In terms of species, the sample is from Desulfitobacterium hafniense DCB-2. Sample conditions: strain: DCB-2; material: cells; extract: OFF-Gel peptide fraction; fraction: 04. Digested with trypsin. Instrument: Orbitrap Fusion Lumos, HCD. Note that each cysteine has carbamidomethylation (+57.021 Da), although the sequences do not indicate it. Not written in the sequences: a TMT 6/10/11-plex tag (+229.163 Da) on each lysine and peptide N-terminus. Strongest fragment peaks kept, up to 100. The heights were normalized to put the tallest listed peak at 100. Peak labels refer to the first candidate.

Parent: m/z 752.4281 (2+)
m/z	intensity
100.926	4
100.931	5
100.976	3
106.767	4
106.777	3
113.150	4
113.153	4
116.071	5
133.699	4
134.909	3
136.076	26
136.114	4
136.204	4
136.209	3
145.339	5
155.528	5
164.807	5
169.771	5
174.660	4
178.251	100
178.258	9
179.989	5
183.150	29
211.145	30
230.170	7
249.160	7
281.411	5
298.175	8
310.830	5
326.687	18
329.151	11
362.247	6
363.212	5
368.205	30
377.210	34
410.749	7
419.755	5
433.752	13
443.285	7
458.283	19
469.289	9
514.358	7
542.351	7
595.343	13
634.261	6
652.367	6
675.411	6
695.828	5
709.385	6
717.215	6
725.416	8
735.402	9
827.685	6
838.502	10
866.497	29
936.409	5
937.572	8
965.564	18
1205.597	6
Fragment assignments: b5^2 = 377.210, b5-18^2 = 368.205, b6 = 866.497, immonium Y = 136.076, b2 = 458.283, b7 = 965.564, b3 = 595.343, b6^2 = 433.752, y2 = 329.151, a6 = 838.502, b5-18 = 735.402, a7 = 937.572, whole tag = 230.170, b4 = 652.367
Proposed sequence: LDHGTLVPLYF
Posterior probability: 0.99
Mods: only the fixed ones | Mass error: +5.3 ppm | Bond coverage: 7 of 10 | Protein match: AMMECR1 domain protein (Dhaf_2680, B8FW94) | Precursor neutral mass: 1502.842 Da | Termini: one end was not made by the enzyme